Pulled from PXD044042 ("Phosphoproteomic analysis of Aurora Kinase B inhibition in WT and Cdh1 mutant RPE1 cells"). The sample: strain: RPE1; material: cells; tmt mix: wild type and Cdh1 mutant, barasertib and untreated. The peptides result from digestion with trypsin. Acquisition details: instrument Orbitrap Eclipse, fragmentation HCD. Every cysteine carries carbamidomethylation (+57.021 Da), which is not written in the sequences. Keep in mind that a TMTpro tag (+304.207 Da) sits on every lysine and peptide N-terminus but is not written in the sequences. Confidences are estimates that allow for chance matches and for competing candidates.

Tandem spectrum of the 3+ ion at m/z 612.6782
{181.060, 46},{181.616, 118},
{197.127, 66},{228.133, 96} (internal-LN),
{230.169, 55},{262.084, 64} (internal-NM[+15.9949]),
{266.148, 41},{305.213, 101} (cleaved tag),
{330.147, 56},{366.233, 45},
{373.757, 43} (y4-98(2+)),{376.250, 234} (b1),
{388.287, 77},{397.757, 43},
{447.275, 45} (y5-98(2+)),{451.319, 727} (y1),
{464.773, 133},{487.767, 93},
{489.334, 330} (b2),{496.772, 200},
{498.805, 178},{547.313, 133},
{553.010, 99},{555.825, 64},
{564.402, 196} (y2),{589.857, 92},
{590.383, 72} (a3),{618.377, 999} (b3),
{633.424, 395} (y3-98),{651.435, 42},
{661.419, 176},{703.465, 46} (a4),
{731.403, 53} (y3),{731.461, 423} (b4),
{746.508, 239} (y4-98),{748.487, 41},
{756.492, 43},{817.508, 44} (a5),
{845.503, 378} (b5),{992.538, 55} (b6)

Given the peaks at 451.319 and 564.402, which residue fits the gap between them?
The step is 113.083; leucine or isoleucine (L/I) has residue mass 113.084 and matches it.

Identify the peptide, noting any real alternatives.
ALELNM[+15.9949]LS[+79.9663]LK (99%)

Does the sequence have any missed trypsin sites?
Missed cleavages: none.

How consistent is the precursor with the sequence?
Calc. m/z 612.6781, error +0.2 ppm.

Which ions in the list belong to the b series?
b1, b2, b3, b4, b5 and b6.